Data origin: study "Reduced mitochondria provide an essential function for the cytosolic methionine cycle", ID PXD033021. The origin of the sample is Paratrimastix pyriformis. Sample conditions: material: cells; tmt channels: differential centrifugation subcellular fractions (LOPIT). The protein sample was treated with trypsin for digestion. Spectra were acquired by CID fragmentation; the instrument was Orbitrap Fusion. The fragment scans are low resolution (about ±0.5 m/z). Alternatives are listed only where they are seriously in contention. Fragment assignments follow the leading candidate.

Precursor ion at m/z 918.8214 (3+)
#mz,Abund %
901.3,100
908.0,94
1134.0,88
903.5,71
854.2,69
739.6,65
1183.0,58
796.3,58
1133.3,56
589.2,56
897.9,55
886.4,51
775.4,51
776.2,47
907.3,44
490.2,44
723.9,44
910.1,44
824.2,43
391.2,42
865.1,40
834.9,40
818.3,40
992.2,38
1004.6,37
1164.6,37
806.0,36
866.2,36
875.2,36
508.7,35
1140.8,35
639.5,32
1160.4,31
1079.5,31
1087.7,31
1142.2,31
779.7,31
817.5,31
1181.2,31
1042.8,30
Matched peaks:
391.2 y3
490.2 y4
589.2 y5
775.4 y7
903.5 y8
1004.6 y9
1164.6 y10
1133.3 b22 2+
1183.0 b23 2+
639.5 b13 2+ or y11 2+
739.6 y13 2+ or b15 2+
796.3 b16 2+ or y14 2+
Proposed sequence: LNLIAQAGAQALIEAIC[Carbamidomethyl]TQGEVVESR
Estimated probability: 90%
Precursor error: +1.5 ppm
Share of listed intensity explained: 32%
Bonds covered: 7 of 25
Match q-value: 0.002